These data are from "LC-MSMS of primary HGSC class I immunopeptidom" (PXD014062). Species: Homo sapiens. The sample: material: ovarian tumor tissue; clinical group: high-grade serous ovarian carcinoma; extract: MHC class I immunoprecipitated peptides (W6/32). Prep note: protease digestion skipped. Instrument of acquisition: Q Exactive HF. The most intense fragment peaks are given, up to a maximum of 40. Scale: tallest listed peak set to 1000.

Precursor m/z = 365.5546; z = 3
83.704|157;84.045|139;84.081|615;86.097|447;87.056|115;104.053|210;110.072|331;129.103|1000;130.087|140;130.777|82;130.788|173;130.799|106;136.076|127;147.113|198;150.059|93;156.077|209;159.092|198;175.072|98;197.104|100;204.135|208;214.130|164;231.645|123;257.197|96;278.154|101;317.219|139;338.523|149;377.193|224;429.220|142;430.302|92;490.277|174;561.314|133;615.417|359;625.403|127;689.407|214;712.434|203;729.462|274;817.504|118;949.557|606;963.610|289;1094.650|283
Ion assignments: 150.059 y1; 278.154 y2; 214.130 b2; 377.193 b3; 490.277 b4; 561.314 b5; 689.407 b6; 817.504 b7; 197.104 b2-NH3; 1094.650 precursor; 84.081 imm. K-NH3; 86.097 imm. L/I; 104.053 imm. M; 136.076 imm. Y
Best hit: GRYLAKKKM [0.99]
Elemental formula: C49H87N15O11S
Precursor mass error: -1.0 ppm
Explained intensity: 34%
Bond coverage: 7 of 8
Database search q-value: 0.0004
From protein: Proteasome adapter and scaffold protein ECM29 (ECPAS, Q5VYK3)
Protein positions: 761-769
Stretches of unproven order: G1-R2